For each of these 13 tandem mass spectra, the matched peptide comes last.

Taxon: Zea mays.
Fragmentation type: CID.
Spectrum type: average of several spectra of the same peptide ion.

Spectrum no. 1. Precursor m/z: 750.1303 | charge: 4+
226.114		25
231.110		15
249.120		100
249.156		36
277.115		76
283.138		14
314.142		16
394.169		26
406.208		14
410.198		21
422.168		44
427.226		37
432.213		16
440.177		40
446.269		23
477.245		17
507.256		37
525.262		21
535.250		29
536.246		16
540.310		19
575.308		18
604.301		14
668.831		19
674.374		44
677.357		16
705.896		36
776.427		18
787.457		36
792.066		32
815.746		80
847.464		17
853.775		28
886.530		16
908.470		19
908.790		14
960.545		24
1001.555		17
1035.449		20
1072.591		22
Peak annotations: 446.27 -> y4; 575.31 -> y5 +E; 674.37 -> y6 +V; 787.46 -> y7 +I; 886.53 -> y8 +V; 1001.56 -> y9 +D; 1072.59 -> y10 +A; 705.90 -> y13^2 +PQL; 792.07 -> y22^3; 815.75 -> y23^3 +A; 277.12 -> b2 +EF; 440.18 -> b3 +Y; 422.17 -> b3-H2O; 535.25 -> b4-H2O; 249.12 -> a2; 226.11 -> int(PQ); 525.26 -> int(PQLAD); 536.25 -> b4-H2O isotope
Proposed sequence: EFYIAGESYAGHYVPQLADVIVEGNKK (90%)

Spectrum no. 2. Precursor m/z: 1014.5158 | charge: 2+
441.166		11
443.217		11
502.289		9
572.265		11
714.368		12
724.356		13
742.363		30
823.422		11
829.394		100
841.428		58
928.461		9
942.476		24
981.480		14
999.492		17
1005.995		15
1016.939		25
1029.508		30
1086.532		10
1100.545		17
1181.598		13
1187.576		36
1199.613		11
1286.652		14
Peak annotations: 502.29 -> y4; 829.39 -> y7 +PDD; 942.48 -> y8 +L; 1029.51 -> y9 +S; 1100.55 -> y10 +A; 1187.58 -> y11 +S; 1286.65 -> y12 +V; 443.22 -> b6; 572.27 -> b7 +E; 742.36 -> b9 +GL; 841.43 -> b10 +V; 928.46 -> b11 +S; 999.49 -> b12 +A; 1086.53 -> b13 +S; 1199.61 -> b14 +L; 724.36 -> b9-H2O; 823.42 -> b10-H2O; 981.48 -> b12-H2O; 1181.60 -> b14-H2O; 714.37 -> a9; 1006.00 -> p-NH3^2
Proposed sequence: GGGAISEGLVSASLPDDLQNK (90%)

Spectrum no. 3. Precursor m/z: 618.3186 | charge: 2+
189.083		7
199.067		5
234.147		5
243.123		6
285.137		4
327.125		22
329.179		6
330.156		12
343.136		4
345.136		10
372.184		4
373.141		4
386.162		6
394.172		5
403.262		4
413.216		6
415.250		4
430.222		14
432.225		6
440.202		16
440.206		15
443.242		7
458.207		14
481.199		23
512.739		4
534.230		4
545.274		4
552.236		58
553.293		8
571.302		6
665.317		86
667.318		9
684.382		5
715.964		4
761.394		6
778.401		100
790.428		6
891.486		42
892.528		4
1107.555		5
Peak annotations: 234.15 -> y2 +SK; 394.17 -> y3 +C(+57.02); 481.20 -> y4 +S; 552.24 -> y5 +A; 665.32 -> y6 +L; 778.40 -> y7 +I; 891.49 -> y8 +I; 1107.56 -> y10 +SE; 345.14 -> b4; 571.30 -> b6 +II; 684.38 -> b7 +L; 534.23 -> y5-H2O; 545.27 -> y10-H2O^2; 327.13 -> b4-H2O; 440.21 -> b5-H2O; 553.29 -> b6-H2O; 330.16 -> int(SEI); 443.24 -> int(SEII)
Proposed sequence: GASEIILASC(+57.02)SK (99%)

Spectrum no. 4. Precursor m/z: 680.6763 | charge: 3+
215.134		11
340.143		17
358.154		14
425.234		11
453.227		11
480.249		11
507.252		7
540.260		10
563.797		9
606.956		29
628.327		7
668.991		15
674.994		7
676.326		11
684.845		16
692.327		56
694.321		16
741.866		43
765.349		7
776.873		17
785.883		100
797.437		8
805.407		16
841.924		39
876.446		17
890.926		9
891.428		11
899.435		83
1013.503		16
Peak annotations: 480.25 -> y4; 692.33 -> y6 +PD; 805.41 -> y7 +L; 876.45 -> y8 +A; 1013.50 -> y9 +H; 507.25 -> y9^2; 563.80 -> y10^2 +I; 684.85 -> y12^2 +NQ; 741.87 -> y13^2 +N; 841.92 -> y15^2 +LS; 899.44 -> y16^2 +D; 358.15 -> b3 +ELD; 676.33 -> y12-NH3^2; 776.87 -> y14-NH3^2; 890.93 -> y16-NH3^2; 340.14 -> b3-H2O; 453.23 -> b4-H2O; 540.26 -> b5-H2O; 215.13 -> a2; 674.99 -> p-NH3^3; 891.43 -> y16-NH3^2 isotope
Proposed sequence: ELDLSNNQIHALPDTFGR (99%)

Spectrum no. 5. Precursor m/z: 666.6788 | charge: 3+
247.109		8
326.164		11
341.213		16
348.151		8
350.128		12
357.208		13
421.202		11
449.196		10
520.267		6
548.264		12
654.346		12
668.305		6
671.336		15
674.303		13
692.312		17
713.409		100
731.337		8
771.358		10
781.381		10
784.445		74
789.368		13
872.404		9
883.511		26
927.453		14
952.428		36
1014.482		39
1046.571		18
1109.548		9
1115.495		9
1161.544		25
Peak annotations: 713.41 -> y6; 357.21 -> y6^2; 784.45 -> y7 +A; 883.51 -> y8 +V; 1046.57 -> y9 +Y; 350.13 -> b3 +FSD; 449.20 -> b4 +V; 548.26 -> b5 +V; 692.31 -> b7 +GS; 789.37 -> b8 +P; 952.43 -> b9 +Y; 1115.50 -> b10 +Y; 674.30 -> b7-H2O; 771.36 -> b8-H2O; 421.20 -> a4; 520.27 -> a5; 326.16 -> int(PEV); 341.21 -> int(VLQ); 348.15 -> int(SPY)
Proposed sequence: FSDVVGSPYYVAPEVLQK (99%)

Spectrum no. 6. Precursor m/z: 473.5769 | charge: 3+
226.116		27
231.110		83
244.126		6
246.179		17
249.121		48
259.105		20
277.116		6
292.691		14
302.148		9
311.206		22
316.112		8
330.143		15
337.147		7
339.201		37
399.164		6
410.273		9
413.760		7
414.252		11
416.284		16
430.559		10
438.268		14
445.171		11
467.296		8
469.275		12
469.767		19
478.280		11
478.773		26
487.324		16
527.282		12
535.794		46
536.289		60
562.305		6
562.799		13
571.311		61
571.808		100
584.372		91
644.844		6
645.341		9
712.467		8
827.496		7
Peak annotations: 246.18 -> y2 +VK; 416.28 -> y4 +GL; 487.32 -> y5 +A; 584.37 -> y6 +P; 292.69 -> y6^2; 712.47 -> y7 +K; 827.50 -> y8 +N(+0.98); 414.25 -> y8^2; 478.77 -> y9^2 +E; 536.29 -> y10^2 +D; 571.81 -> y11^2 +A; 645.34 -> y12^2 +F; 430.56 -> y12^3; 277.12 -> b2 +EF; 469.77 -> y9-H2O^2; 527.28 -> y10-H2O^2; 562.80 -> y11-H2O^2; 259.11 -> b2-H2O; 330.14 -> b3-H2O; 445.17 -> b4-H2O; 249.12 -> a2; 226.12 -> int(PAG); 244.13 -> int(N(+0.98)K); 316.11 -> int(ADE); 339.20 -> int(PAGL); 438.27 -> int(PAGLV)
Proposed sequence: EFADEN(+0.98)KPAGLVK (99%)

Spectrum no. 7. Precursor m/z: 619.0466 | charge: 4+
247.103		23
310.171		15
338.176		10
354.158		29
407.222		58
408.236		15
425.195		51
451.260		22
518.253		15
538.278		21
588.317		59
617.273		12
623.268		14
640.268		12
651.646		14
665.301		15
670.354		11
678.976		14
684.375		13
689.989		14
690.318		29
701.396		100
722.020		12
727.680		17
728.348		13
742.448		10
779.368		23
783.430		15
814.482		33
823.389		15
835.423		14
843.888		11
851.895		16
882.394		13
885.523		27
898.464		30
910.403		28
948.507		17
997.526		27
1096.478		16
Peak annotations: 310.17 -> y2 +YK; 407.22 -> y3 +P; 779.37 -> y6 +GWE; 910.40 -> y7 +M; 1096.48 -> y8 +W; 617.27 -> y9^2 +H; 851.90 -> y13^2; 651.65 -> y15^3 +HI; 689.99 -> y16^3 +D; 727.68 -> y17^3 +I; 518.25 -> y4-H2O; 640.27 -> b5-H2O; 882.39 -> b7-NH3; 690.32 -> y16^3 isotope
Proposed sequence: EYIDHIQEIVHWMGWEPYK (99%)

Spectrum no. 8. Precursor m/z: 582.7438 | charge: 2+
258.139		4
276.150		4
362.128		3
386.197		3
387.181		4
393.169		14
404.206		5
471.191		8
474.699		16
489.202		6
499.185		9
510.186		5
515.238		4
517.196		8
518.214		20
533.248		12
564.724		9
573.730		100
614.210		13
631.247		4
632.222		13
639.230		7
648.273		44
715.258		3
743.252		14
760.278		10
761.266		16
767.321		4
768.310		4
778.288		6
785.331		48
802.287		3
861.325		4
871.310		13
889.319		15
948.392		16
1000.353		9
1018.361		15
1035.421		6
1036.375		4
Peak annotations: 276.15 -> y2 +EK; 404.21 -> y3 +Q; 533.25 -> y4 +E; 648.27 -> y5 +D; 785.33 -> y6 +H; 393.17 -> y6^2; 948.39 -> y7 +Y; 474.70 -> y7^2; 1035.42 -> y8 +S; 518.21 -> y8^2; 517.20 -> b4; 632.22 -> b5 +D; 761.27 -> b6 +E; 889.32 -> b7 +Q; 1018.36 -> b8 +E; 258.14 -> y2-H2O; 386.20 -> y3-H2O; 387.18 -> y3-NH3; 515.24 -> y4-H2O; 631.25 -> y5-NH3; 767.32 -> y6-H2O; 768.31 -> y6-NH3; 362.13 -> b3-H2O; 499.19 -> b4-H2O; 614.21 -> b5-H2O; 743.25 -> b6-H2O; 871.31 -> b7-H2O; 1000.35 -> b8-H2O; 489.20 -> a4; 861.33 -> a7; 573.73 -> p-H2O^2; 510.19 -> int(HDEQ)
Proposed sequence: ESYHDEQEK (99%)

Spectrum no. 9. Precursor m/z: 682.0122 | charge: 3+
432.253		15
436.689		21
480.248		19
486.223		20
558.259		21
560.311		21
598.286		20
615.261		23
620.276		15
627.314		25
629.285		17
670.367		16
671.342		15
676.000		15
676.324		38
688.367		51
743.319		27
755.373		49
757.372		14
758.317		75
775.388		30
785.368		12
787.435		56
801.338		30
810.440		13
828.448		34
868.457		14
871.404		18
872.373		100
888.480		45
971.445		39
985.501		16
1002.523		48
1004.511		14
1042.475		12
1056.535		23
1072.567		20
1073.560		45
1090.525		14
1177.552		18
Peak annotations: 432.25 -> y3 +WVK; 560.31 -> y4 +Q; 688.37 -> y5 +Q; 787.44 -> y6 +V; 888.48 -> y7 +T; 1002.52 -> y8 +N; 1073.56 -> y9 +A; 615.26 -> b5; 801.34 -> b6 +W; 872.37 -> b7 +A; 436.69 -> b7^2; 971.45 -> b8 +V; 486.22 -> b8^2; 1042.48 -> b9 +A; 629.29 -> b11^2 +NT; 671.34 -> y5-NH3; 985.50 -> y8-NH3; 1056.54 -> y9-NH3; 620.28 -> b11-H2O^2; 676.00 -> p-H2O^3; 676.32 -> p-NH3^3
Proposed sequence: GHC(+57.02)IFWAVANTVQQWVK (99%)

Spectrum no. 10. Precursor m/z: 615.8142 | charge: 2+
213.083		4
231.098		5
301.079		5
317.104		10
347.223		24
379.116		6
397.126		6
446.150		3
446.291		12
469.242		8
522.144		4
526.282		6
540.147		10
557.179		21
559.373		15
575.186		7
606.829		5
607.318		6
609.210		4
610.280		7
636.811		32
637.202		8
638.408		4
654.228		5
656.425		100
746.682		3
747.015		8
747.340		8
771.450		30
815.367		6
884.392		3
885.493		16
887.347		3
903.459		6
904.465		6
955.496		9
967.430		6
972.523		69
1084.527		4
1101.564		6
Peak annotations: 347.22 -> y3 +TVK; 446.29 -> y4 +V; 559.37 -> y5 +L; 656.43 -> y6 +P; 771.45 -> y7 +D; 885.49 -> y8 +N; 972.52 -> y9 +S; 1101.56 -> y10 +E; 575.19 -> b5; 884.39 -> b8 +PLV; 638.41 -> y6-H2O; 955.50 -> y9-NH3; 557.18 -> b5-H2O; 654.23 -> b6-H2O; 967.43 -> b9-H2O; 231.10 -> a2; 213.08 -> int(DP); 317.10 -> int(SND); 446.15 -> int(ESND)
Proposed sequence: EESNDPLVTVK (99%)

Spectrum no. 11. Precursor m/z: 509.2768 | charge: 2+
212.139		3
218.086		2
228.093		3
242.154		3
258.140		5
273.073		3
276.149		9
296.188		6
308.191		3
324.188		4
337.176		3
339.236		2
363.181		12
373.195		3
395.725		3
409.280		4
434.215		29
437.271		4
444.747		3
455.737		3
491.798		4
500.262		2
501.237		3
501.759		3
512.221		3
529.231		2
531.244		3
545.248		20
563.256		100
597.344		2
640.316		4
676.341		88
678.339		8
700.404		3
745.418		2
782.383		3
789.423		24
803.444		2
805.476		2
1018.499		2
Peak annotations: 276.15 -> y2 +EK; 363.18 -> y3 +S; 434.22 -> y4 +A; 563.26 -> y5 +E; 676.34 -> y6 +L; 789.42 -> y7 +L; 444.75 -> y8^2 +V; 258.14 -> y2-H2O; 545.25 -> y5-H2O; 324.19 -> b3-H2O; 437.27 -> b4-H2O; 500.26 -> p-H2O^2
Proposed sequence: EVLLEASEK (99%)

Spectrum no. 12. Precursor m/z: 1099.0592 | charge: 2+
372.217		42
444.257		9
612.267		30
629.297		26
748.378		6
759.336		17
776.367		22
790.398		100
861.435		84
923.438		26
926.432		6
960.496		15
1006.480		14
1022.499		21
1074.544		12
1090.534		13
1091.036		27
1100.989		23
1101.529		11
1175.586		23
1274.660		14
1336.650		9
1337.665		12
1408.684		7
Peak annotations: 372.22 -> y4; 790.40 -> y8; 861.44 -> y9 +A; 960.50 -> y10 +V; 1074.54 -> y11 +N; 1175.59 -> y12 +T; 1274.66 -> y13 +V; 629.30 -> b6; 776.37 -> b7 +F; 923.44 -> b8 +F; 1022.50 -> b9 +V; 1336.65 -> b12 +TNV; 612.27 -> b6-NH3; 759.34 -> b7-NH3; 748.38 -> a7; 1090.53 -> p-NH3^2; 1091.04 -> p-NH3^2 isotope; 1337.67 -> b12 isotope
Proposed sequence: GIVNNMFFVTNVAPSYAPAGK (90%)

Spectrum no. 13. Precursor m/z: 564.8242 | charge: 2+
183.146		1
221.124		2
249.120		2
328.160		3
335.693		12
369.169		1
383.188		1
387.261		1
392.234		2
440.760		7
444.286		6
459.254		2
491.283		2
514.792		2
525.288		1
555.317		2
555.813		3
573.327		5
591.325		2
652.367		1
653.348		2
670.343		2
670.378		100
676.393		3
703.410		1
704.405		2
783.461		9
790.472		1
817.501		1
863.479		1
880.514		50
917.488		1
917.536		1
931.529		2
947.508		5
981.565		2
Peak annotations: 444.29 -> y4; 573.33 -> y5 +E; 670.38 -> y6 +P; 335.69 -> y6^2; 783.46 -> y7 +L; 392.23 -> y7^2; 880.51 -> y8 +P; 440.76 -> y8^2; 981.57 -> y9 +T; 491.28 -> y9^2; 249.12 -> b2 +FT; 459.25 -> b4 +PL; 555.32 -> y5-H2O; 652.37 -> y6-H2O; 653.35 -> y6-NH3; 863.48 -> y8-NH3; 328.16 -> b3-H2O; 221.12 -> a2; 555.81 -> p-H2O^2; 383.19 -> int(PEGV)
Proposed sequence: FTPLPEGVLR (99%)